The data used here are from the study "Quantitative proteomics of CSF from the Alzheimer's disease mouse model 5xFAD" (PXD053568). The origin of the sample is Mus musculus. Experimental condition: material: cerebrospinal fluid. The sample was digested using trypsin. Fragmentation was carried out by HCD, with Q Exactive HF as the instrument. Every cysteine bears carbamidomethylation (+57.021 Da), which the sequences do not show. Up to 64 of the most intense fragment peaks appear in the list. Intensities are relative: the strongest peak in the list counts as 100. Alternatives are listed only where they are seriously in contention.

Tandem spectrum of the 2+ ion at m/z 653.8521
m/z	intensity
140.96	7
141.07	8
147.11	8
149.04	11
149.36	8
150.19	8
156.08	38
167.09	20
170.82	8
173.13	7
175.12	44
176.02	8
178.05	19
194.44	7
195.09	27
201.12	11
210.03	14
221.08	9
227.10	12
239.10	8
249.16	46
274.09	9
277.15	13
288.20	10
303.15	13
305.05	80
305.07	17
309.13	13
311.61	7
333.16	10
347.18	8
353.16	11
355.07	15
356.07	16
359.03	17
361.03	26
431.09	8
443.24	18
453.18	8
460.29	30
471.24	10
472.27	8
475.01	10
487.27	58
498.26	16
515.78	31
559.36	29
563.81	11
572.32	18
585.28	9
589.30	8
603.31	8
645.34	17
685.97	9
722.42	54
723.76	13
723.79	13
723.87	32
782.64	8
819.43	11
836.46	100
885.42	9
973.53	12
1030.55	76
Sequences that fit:
1. YLGHNYVTAIR	0.99
Modifications: none
Precursor mass error: +5.1 ppm
Intensity explained: 53%
Cleavages seen: 9 of 10
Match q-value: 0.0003
Species: Mus musculus
Assignments: 167.09 [int(GH-CO)], 173.13 [int(VT-CO)], 175.12 [y1], 195.09 [int(GH)], 201.12 [int(VT)], 249.16 [a2], 277.15 [b2], 288.20 [y2], 309.13 [int(GHN)], 443.24 [a4], 460.29 [y4], 471.24 [b4], 487.27 [y8++], 515.78 [y9++], 559.36 [y5], 572.32 [y10++], 585.28 [b5], 645.34 [p-NH3++], 722.42 [y6], 836.46 [y7], 973.53 [y8], 1030.55 [y9]